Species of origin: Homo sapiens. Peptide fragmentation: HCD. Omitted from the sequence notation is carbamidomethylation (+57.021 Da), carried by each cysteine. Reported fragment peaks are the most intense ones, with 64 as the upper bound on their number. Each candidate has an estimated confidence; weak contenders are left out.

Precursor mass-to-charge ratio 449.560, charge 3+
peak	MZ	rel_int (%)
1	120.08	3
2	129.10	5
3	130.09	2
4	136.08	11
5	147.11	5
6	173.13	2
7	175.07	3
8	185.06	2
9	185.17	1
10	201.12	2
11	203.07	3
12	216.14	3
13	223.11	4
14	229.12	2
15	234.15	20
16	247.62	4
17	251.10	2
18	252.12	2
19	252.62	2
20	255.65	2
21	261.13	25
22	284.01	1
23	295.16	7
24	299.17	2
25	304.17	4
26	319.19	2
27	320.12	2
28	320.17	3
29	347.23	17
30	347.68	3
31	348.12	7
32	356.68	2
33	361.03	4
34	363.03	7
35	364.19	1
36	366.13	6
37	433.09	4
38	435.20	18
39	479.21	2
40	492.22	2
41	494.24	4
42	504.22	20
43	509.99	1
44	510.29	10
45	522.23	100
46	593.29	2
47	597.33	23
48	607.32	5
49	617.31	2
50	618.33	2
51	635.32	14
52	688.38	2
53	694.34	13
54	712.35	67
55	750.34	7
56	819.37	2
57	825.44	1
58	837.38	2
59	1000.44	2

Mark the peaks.
mz,ion
129.10,y(1)-H2O
130.09,y(1)-NH3
136.08,imm(Y)
147.11,y(1)
173.13,int(SI-CO)
175.07,int(DS-CO)
185.06,int(DS-H2O)
201.12,int(SI)
203.07,int(DS)
216.14,y(2)-H2O
223.11,int(SY-CO)
229.12,int(ID)
234.15,y(2)
251.10,int(SY)
252.62,b(4)-H2O 2+
255.65,y(4) 2+
299.17,y(5) 2+
320.17,b(2)
347.23,y(3)
347.68,y(6)-H2O 2+
348.12,int(YDS-H2O)
356.68,y(6) 2+
364.19,int(SYL)
366.13,int(YDS)
435.20,b(3)
479.21,int(YDSI)
494.24,a(4)
504.22,b(4)-H2O
510.29,y(4)
522.23,b(4)
597.33,y(5)
607.32,a(5)
617.31,b(5)-H2O
635.32,b(5)
694.34,y(6)-H2O
712.35,y(6)
750.34,b(6)
819.37,b(7)-H2O
825.44,y(7)
837.38,b(7)
1000.44,b(8)

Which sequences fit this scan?
RYDSIDSYLSK
Confidence: high
Alternative assignments: nothing close